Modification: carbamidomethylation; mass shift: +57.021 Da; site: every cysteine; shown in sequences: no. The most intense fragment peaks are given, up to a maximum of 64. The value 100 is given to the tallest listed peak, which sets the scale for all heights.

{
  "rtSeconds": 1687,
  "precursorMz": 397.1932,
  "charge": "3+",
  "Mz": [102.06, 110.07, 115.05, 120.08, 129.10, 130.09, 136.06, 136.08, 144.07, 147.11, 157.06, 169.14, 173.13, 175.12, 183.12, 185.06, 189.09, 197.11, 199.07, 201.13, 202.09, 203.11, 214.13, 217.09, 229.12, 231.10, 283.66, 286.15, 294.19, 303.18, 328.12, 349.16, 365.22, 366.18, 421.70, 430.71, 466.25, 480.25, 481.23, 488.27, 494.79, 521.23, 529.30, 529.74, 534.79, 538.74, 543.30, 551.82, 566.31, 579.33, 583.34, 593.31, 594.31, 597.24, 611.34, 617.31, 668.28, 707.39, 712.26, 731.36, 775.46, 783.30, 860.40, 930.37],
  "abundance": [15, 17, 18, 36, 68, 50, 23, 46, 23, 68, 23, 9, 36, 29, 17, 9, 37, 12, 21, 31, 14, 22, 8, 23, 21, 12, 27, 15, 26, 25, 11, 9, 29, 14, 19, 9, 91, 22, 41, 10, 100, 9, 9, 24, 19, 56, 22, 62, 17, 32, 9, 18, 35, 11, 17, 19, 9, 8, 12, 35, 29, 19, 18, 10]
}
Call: IDTENHDAFK
Reliability: confident
Alternatives: none
Mods: none
Share of listed intensity explained: 39%
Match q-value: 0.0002
Taxon: Carnobacterium divergens
Precursor neutral mass: 1188.558 Da
Residues whose order the peaks leave open: none
Peak identities: {"102.06": "Imm-E", "110.07": "Imm-H", "120.08": "Imm-F", "129.10": "y(1)-H2O", "130.09": "y(1)-NH3", "147.11": "y(1)", "183.12": "y(3) 2+", "201.13": "a(2)", "229.12": "b(2)", "294.19": "y(2)", "365.22": "y(3)", "366.18": "y(6) 2+", "421.70": "y(7)-H2O 2+", "430.71": "y(7) 2+", "480.25": "y(4)", "481.23": "y(8) 2+", "529.74": "y(9)-H2O 2+", "538.74": "y(9) 2+", "617.31": "y(5)", "731.36": "y(6)", "860.40": "y(7)"}

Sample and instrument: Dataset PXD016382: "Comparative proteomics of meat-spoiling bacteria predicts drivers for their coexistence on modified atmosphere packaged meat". Sample conditions: material: bacterial cells; medium: meat simulation medium; time: exponential growth phase. Proteins were digested with trypsin. Precursors were fragmented using HCD; instrument: Q Exactive HF-X.